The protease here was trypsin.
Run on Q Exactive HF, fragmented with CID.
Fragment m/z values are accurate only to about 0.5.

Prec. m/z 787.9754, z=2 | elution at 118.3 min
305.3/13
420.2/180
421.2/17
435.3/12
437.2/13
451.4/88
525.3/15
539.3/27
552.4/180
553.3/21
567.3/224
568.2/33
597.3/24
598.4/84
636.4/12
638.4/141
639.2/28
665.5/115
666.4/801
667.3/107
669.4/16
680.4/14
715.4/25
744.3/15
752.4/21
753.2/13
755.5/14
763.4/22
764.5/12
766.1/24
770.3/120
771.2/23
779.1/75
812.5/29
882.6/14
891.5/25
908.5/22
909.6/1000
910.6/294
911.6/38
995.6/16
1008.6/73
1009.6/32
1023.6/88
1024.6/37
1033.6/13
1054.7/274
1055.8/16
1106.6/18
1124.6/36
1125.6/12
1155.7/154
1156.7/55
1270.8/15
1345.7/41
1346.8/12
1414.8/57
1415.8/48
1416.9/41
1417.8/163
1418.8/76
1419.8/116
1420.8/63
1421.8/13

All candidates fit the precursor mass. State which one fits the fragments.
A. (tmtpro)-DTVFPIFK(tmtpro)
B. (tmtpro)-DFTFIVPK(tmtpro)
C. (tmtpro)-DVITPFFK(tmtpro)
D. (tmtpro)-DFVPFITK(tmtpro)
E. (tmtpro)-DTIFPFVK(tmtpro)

Option D. Matched b and y ions stand at 6 for A, 6 for B, 5 for C, 13 for D and 5 for E.

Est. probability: 0.99
Matched peaks:
- b1, 420.2
- b1 iso1, 421.2
- y1, 451.4
- a2, 539.3
- y2, 552.4
- y2 iso1, 553.3
- b2, 567.3
- b2 iso1, 568.2
- a3, 638.4
- y3, 665.5
- b3, 666.4
- b3 iso1, 667.3
- b4, 763.4
- b4 iso1, 764.5
- precursor-H2O++, 779.1
- y4, 812.5
- y5-H2O, 891.5
- y5, 909.6
- y6, 1008.6
- y6 iso1, 1009.6
- b6, 1023.6
- b6 iso1, 1024.6
- b7-H2O, 1106.6
- b7, 1124.6
- b7 iso1, 1125.6
- y7, 1155.7
- y7 iso1, 1156.7